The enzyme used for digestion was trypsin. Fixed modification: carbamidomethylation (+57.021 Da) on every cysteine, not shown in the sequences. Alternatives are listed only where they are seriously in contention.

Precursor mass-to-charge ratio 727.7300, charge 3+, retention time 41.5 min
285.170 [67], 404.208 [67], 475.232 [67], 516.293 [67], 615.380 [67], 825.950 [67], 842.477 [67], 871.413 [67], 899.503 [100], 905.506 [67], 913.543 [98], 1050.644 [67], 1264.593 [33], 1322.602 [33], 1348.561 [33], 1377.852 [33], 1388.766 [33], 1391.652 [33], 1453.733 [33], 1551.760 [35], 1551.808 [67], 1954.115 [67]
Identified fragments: 615.380 [y5]; 842.477 [y7 +QV]; 913.543 [y8 +A]; 1050.644 [y9 +H]; 1551.808 [y13]; 825.950 [y14(2+) +V]; 899.503 [y15(2+) +F]; 1954.115 [y17 +GV]; 1322.602 [b12-NH3]
Peptide: INGVFVDKEEHAQVVELVR
Match probability: 0.90
PTMs: none; Elemental formula: C97H157N27O30; Precursor mass error: +4.2 ppm; Matched intensity: 50%; Measured neutral mass: 2180.168 Da